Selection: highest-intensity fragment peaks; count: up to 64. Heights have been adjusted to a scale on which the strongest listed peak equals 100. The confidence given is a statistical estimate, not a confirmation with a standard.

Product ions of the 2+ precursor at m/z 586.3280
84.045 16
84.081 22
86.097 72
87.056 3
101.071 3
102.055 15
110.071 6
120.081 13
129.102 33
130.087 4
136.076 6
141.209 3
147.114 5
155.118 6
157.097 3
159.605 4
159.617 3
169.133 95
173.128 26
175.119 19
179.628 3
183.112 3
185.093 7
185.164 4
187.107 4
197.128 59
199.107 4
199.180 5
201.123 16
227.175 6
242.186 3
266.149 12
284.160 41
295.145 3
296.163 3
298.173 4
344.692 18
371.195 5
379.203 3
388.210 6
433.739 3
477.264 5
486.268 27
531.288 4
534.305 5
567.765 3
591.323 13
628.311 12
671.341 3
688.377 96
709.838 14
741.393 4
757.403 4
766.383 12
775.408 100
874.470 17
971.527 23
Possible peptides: {"LSPVSPGPVYR": 0.99}
Modified residues: none; Chemical formula: C54H86N14O15; Mass error: +1.5 ppm; Share of listed intensity explained: 75%; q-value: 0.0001; Protein: Protocadherin Fat 2 (FAT2, Q9NYQ8); Protein positions: 1255-1265; Species: Homo sapiens; Order not fixed by the main ion series: L1-S2, P8-Y10
Identified fragments:
84.045 16 ?
84.081 22 ?
86.097 72 L/I immonium
87.056 3 ?
101.071 3 ?
102.055 15 ?
110.071 6 ?
120.081 13 ?
129.102 33 ?
130.087 4 ?
136.076 6 Y immonium
141.209 3 ?
147.114 5 ?
155.118 6 ?
157.097 3 internal SP-CO
159.605 4 ?
159.617 3 ?
169.133 95 internal PV-CO
173.128 26 a2
175.119 19 y1
179.628 3 ?
183.112 3 b2-H2O
185.093 7 internal SP
185.164 4 ?
187.107 4 internal VS
197.128 59 internal PV
199.107 4 ?
199.180 5 ?
201.123 16 b2
227.175 6 ?
242.186 3 ?
266.149 12 internal SPV-H2O
284.160 41 internal SPV
295.145 3 ?
296.163 3 y5^2
298.173 4 b3
344.692 18 y6^2
371.195 5 ?
379.203 3 y7-H2O^2
388.210 6 y7^2
433.739 3 ?
477.264 5 y9-H2O^2
486.268 27 y9^2
531.288 4 ?
534.305 5 y4
567.765 3 ?
591.323 13 y5
628.311 12 ?
671.341 3 ?
688.377 96 y6
709.838 14 ?
741.393 4 ?
757.403 4 y7-H2O
766.383 12 ?
775.408 100 y7
874.470 17 y8
971.527 23 y9

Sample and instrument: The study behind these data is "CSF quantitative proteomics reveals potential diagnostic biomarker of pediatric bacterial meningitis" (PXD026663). The biological source of the sample is Homo sapiens. Experimental condition: material: cerebrospinal fluid. The digest was prepared with trypsin. These spectra were measured on Q Exactive. Charge deconvolution was applied to those fragments whose charge was readable.